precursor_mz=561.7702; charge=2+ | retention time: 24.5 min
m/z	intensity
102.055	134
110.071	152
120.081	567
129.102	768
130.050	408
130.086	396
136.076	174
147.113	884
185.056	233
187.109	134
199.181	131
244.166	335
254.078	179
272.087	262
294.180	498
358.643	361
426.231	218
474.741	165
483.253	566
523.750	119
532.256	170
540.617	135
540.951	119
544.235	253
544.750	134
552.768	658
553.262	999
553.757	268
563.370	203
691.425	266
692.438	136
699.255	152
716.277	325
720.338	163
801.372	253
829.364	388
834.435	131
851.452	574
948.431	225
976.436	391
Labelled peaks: 147.113 is y1 +K | 294.180 is y2 +F | 563.370 is y4 +RI | 691.425 is y5 +Q | 851.452 is y6 +C[+57.0215] | 426.231 is y6++ | 483.253 is y7++ +N | 272.087 is b2 +[+42.0106]-DN | 716.277 is b5 +C[+57.0215]QR | 358.643 is b5++ | 829.364 is b6 +I | 976.436 is b7 +F | 129.102 is y1-H2O | 130.086 is y1-NH3 | 834.435 is y6-NH3 | 474.741 is y7-NH3++ | 254.078 is b2-H2O | 699.255 is b5-NH3 | 130.050 is a1 | 801.372 is a6 | 948.431 is a7 | 552.768 is precursor-H2O++ | 553.262 is precursor-NH3++ | 120.081 is imm(F)
Likeliest peptide: [+42.0106]-DNC[+57.0215]QRIFK (confidence 0.99)
Mass error: -2.6 ppm
Backbone bonds with an ion: 7 of 7
Species: Homo sapiens
Order not shown by the fragments: none

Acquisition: The origin of the sample is Homo sapiens. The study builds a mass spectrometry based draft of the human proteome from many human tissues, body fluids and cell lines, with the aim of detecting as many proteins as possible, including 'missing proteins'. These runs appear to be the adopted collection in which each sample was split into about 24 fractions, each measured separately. Peptides were produced with trypsin as the protease. Fragmentation type: HCD.